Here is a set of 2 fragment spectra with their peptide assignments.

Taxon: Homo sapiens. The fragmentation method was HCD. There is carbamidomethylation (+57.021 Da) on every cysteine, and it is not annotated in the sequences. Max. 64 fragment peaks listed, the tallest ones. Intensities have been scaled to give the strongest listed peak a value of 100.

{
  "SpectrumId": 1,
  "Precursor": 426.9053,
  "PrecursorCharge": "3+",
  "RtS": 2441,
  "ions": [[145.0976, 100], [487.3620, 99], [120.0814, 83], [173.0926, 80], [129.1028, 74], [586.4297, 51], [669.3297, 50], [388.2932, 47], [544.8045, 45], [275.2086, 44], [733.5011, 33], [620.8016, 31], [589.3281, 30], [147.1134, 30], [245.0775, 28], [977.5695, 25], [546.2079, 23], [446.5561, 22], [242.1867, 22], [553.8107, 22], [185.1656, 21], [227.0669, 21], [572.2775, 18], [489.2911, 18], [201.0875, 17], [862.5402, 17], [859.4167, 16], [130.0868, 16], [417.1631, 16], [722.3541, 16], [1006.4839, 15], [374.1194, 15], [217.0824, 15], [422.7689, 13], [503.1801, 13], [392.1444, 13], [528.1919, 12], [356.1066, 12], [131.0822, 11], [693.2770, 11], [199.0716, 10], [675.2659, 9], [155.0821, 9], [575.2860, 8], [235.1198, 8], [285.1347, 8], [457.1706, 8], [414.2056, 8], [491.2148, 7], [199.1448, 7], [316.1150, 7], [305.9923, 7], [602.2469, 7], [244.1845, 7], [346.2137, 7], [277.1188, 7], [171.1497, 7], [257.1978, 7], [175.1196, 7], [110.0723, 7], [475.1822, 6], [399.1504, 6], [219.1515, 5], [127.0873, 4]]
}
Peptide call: TAEN[+0.9840]EFVVLKK
Confidence: confident, 99%
Assignments:
y1: 147.1134
y2: 275.2086
y3: 388.2932
y4: 487.3620
y4^2: 244.1845
y5: 586.4297
y6: 733.5011
y7: 862.5402
y8: 977.5695
y8^2: 489.2911
y9^2: 553.8107
y10^2: 589.3281
b2: 173.0926
b4: 417.1631
b5: 546.2079
b6: 693.2770
y1-18: 129.1028
y1-17: 130.0868
y2-18: 257.1978
y7-18^2: 422.7689
y9-18^2: 544.8045
b2-18: 155.0821
b4-18: 399.1504
b5-18: 528.1919
b6-18: 675.2659
a2: 145.0976
int VV-28: 171.1497
int VV: 199.1448
int AE: 201.0875
int EN[+0.9840]-28: 217.0824
int EN[+0.9840]-18: 227.0669
int LK: 242.1867
int EN[+0.9840]: 245.0775
int EF: 277.1188
int AEN[+0.9840]: 316.1150
int FVV: 346.2137
int EN[+0.9840]E: 374.1194
int N[+0.9840]EF: 392.1444
int N[+0.9840]EFV: 491.2148
imm(F): 120.0814

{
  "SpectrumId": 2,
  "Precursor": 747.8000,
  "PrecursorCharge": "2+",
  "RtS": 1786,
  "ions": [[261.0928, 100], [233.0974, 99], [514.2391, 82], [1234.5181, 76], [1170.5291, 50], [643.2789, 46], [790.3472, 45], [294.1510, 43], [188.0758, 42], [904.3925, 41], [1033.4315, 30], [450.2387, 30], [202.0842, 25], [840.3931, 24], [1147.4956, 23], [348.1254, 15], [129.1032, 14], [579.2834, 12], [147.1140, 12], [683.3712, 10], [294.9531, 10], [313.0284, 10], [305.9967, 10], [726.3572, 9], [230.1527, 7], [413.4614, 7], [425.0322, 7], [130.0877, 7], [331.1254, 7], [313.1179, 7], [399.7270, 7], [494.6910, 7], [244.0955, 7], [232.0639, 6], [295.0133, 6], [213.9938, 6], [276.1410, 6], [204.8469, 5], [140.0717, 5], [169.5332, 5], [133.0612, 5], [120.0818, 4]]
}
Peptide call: MESNENFEGYM[+15.9949]K
Confidence: probable, 90%
Assignments:
y1: 147.1140
y2: 294.1510
y4: 514.2391
y5: 643.2789
y6: 790.3472
y7: 904.3925
y8: 1033.4315
y9: 1147.4956
y10: 1234.5181
b2: 261.0928
b3: 348.1254
y1-18: 129.1032
y1-17: 130.0877
y2-64: 230.1527
y2-18: 276.1410
y4-64: 450.2387
y5-64: 579.2834
y6-64: 726.3572
y7-64: 840.3931
a2: 233.0974
int SN: 202.0842
int NE: 244.0955
int ESN-18: 313.1179
int ESN: 331.1254
imm(F): 120.0818